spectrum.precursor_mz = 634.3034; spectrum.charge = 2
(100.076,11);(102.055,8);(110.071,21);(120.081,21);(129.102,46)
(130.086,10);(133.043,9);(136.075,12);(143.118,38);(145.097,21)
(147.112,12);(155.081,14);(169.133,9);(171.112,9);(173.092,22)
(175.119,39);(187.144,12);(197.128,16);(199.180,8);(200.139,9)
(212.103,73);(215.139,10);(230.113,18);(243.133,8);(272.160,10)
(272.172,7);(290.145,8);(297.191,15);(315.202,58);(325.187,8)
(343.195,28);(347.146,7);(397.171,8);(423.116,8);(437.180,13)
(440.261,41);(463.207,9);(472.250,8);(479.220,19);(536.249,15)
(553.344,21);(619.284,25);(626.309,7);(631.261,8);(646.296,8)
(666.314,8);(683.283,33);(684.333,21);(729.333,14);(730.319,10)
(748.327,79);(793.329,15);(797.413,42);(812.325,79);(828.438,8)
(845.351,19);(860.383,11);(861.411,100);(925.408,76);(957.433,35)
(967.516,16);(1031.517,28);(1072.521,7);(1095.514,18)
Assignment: ATGIIEM(+15.99)VM(+15.99)DR
Assignment confidence: 0.99
Close rivals: none close
Formula: C51H90N14O19S2
Calculated mass: 1266.5948 Da
Precursor mass error: -2.0 ppm
Share of listed intensity explained: 56%
Bond coverage: 9 of 10
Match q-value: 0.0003
Protein: Myomesin-2 (MYOM2, P54296)
Organism: Homo sapiens
Neutral mass: 1266.592 Da
Order taken from the database: A1-T2
Fragment matches: 102.055 = imm. E; 145.097 = a2; 155.081 = b2-H2O; 173.092 = b2; 175.119 = y1; 212.103 = b3-H2O; 230.113 = b3; 272.160 = int. TGI; 290.145 = y2; 315.202 = a4; 325.187 = b4-H2O; 343.195 = b4; 437.180 = y3; 463.207 = y7++; 472.250 = y4-CH4SO; 536.249 = y4; 619.284 = y5-CH4SO; 683.283 = y5; 748.327 = y6-CH4SO; 812.325 = y6; 861.411 = y7-CH4SO; 925.408 = y7; 1031.517 = y9-CH4SO; 1095.514 = y9

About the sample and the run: The material is from Homo sapiens. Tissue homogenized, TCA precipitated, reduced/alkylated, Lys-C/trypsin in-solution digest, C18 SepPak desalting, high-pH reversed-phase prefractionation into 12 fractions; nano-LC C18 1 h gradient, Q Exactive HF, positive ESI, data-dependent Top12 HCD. Sample details: material: right atrium biopsy; clinical group: mitral valve regurgitation; fraction: 12. Protease used: trypsin. Spectra were acquired by HCD fragmentation.